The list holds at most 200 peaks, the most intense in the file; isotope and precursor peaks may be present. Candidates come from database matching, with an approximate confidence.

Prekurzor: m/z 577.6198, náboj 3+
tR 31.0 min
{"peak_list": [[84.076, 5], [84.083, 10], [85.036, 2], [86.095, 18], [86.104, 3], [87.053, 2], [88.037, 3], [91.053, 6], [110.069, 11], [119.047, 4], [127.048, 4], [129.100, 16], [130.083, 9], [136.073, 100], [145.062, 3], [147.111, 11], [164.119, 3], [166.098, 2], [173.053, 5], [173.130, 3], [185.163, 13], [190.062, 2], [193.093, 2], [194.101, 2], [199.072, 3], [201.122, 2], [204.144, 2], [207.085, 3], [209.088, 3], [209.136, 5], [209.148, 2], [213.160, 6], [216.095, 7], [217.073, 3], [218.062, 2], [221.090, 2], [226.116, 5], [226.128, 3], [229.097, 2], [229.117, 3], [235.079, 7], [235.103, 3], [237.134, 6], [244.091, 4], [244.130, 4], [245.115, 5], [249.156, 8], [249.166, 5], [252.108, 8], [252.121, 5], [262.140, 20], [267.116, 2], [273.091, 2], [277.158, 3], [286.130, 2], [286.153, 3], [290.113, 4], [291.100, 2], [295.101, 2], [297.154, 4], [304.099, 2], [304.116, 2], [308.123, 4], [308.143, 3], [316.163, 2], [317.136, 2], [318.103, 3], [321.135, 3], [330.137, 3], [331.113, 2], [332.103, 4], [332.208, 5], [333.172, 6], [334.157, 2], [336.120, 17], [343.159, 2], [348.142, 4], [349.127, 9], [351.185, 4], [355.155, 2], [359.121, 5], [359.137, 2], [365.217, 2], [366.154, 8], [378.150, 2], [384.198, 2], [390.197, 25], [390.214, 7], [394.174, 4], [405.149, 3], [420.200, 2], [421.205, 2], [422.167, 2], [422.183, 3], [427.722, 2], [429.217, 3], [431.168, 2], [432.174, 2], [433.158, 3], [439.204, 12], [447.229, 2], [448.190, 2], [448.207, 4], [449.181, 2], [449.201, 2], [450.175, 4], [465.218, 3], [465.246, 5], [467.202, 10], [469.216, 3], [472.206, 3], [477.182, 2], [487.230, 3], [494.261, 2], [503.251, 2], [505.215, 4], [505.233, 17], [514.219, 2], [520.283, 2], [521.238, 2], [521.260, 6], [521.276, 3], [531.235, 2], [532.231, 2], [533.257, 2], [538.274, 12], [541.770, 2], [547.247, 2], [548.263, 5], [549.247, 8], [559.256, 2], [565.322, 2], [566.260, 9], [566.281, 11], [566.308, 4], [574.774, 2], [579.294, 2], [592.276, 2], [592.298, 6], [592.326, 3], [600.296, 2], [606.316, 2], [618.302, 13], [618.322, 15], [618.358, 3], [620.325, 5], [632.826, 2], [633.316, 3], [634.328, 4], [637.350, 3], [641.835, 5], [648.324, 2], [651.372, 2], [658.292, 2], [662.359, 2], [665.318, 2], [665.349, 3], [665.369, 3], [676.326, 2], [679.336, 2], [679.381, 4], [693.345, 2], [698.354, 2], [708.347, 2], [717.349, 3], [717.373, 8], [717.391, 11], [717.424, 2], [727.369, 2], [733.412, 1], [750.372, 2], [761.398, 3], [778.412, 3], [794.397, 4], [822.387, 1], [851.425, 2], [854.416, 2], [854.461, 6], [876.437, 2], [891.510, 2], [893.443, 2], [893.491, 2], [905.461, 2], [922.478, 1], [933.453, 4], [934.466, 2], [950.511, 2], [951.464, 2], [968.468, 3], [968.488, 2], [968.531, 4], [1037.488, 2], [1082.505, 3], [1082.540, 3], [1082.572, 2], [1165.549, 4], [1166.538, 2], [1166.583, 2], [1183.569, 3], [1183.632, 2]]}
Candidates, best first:
#1 DGYIVTNNHVIDGADK [confident]
Modified residues: none; Formula: C74H115N21O27; Monoisotopic mass: 1729.8271 Da; Intensity explained: 44%; Bonds covered: 14 of 15; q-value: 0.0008; Order taken from the database: D1-G2
Marked peaks: immonium K-NH3 = 84.08 | immonium L/I = 86.10 | immonium N = 87.05 | a1 = 88.04 | immonium H = 110.07 | y1-H2O = 129.10 | y1-NH3 = 130.08 | immonium Y = 136.07 | a2 = 145.06 | y1 = 147.11 | b2 = 173.05 | int(DGA) = 244.09 | y2-H2O = 244.13 | y2-NH3 = 245.12 | y2 = 262.14 | a3 = 308.12 | b3-H2O = 318.10 | int(TNN) = 330.14 | y3 = 333.17 | b3 = 336.12 | int(DGAD) = 359.12 | int(NNH) = 366.15 | y4 = 390.20 | a4 = 421.21 | y8++ = 427.72 | b4 = 449.20 | int(NNHV) = 465.22 | int(HVID) = 465.25 | int(TNNH) = 467.20 | y5-H2O = 487.23 | y5 = 505.23 | y10-NH3++ = 533.26 | y10++ = 541.77 | b5 = 548.26 | y11++ = 592.30 | y6-H2O = 600.30 | y6 = 618.30 | y12-H2O++ = 632.83 | y12-NH3++ = 633.32 | y12++ = 641.84 | y13++ = 698.35 | y7 = 717.37 | y8 = 854.46 | y9-NH3 = 951.46 | y9 = 968.47 | y10 = 1082.51 | y11-H2O = 1165.55 | y11-NH3 = 1166.54 | y11 = 1183.57

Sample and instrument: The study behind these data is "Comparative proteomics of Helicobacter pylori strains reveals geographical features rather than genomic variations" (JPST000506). Recorded for this sample: organism: Helicobacter pylori. The protease used was trypsin.